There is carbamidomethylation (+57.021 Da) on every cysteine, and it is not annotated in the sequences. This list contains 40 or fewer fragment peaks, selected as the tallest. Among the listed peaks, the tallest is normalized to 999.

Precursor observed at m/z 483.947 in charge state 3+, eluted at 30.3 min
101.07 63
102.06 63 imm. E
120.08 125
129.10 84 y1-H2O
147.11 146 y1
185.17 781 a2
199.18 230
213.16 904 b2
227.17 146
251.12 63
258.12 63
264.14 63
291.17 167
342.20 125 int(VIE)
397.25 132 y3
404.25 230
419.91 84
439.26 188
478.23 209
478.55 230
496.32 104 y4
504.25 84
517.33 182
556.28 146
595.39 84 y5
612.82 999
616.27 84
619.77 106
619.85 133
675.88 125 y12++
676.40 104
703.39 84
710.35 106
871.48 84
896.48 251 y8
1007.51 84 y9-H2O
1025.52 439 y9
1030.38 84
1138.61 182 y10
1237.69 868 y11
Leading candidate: VLVIEDGEVVHLK (confidence 99%)
Elemental formula: C66H112N16O20
Intensity explained: 52%
Bond coverage: 9 of 12
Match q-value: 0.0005
Measured neutral mass: 1448.819 Da

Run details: The sample was obtained from Actinidia chinensis. Extracellular vesicles (pollensomes) were isolated from the medium of kiwi pollen germinated in vitro and profiled by proteomics. The aim was to characterise the vesicle proteome and its markers such as ALIX homolog. Recorded for this sample: material: extracellular vesicles from pollen; treatment: germinated pollen; medium: germination medium (10% sucrose, boric acid, calcium nitrate). Enzymatic digestion was performed using trypsin. Instrument = TripleTOF 6600.